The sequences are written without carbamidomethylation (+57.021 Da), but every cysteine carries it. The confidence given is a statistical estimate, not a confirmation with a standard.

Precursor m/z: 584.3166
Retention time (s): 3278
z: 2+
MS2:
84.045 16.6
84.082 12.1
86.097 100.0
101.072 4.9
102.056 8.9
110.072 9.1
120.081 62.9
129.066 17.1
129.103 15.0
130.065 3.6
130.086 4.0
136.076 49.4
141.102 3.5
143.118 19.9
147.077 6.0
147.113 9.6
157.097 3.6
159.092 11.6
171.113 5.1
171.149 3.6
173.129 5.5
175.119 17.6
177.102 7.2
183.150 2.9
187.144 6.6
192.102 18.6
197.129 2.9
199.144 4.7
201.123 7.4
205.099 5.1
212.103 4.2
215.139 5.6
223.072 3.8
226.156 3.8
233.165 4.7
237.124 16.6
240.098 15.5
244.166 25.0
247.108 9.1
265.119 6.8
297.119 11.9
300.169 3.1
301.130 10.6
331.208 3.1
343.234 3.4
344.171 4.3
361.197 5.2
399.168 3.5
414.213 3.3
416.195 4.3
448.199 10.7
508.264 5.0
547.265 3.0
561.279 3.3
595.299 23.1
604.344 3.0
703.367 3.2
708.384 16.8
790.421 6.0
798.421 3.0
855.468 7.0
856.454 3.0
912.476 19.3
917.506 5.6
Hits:
- YTIWNFVPK	99%
Formula: C59H82N12O13; Monoisotopic mass: 1166.6124 Da; Bond coverage: 6 of 8
Ions assigned: 84.08 K-NH3 immonium, 86.10 L/I immonium, 120.08 F immonium, 129.10 y1-H2O, 130.09 y1-NH3, 136.08 Y immonium, 147.11 y1, 159.09 W immonium, 187.14 internal TI-CO, 197.13 internal VP, 215.14 internal TI, 226.16 y2-H2O, 237.12 a2, 244.17 y2, 247.11 b2-H2O, 265.12 b2, 300.17 internal IW, 301.13 internal WN, 343.23 y3, 414.21 internal IWN, 448.20 internal WNF, 547.27 internal WNFV, 561.28 internal IWNF, 604.34 y5, 790.42 y6

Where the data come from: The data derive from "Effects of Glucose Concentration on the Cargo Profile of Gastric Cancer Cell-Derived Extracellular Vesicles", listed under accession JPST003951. Sample source (organism): Mus musculus. Peptides were produced with trypsin as the protease. Measured on Q Exactive.